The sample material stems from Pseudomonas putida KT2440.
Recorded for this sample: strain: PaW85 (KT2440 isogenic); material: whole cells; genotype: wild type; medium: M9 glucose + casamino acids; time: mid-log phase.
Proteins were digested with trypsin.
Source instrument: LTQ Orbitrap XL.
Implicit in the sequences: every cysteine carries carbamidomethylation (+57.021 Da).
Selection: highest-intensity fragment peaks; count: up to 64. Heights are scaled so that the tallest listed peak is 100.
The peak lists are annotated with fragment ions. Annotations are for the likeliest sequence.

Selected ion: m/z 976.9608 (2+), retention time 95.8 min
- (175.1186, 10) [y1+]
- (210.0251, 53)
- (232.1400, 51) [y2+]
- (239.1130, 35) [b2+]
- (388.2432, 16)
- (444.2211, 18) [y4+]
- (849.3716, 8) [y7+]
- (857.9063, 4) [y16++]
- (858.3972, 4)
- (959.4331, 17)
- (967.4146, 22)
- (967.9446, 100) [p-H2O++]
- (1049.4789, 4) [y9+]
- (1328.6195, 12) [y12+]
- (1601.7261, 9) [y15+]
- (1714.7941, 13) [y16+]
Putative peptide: HTLGTDAAHTVFEEPDGR
Reliability: good
Not ruled out: -
Modifications: none | Calculated mass: 1951.9024 Da | Matched intensity: 70% | Bond coverage: 8 of 17 | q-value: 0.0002 | Protein match: Peptidase (PP_4583, Q88E83) | Species: Pseudomonas putida | Precursor neutral mass: 1951.907 Da | Order taken from the database: H1-T2, G4-D6, A7-H9, T10-V11, F12-E14, P15-D16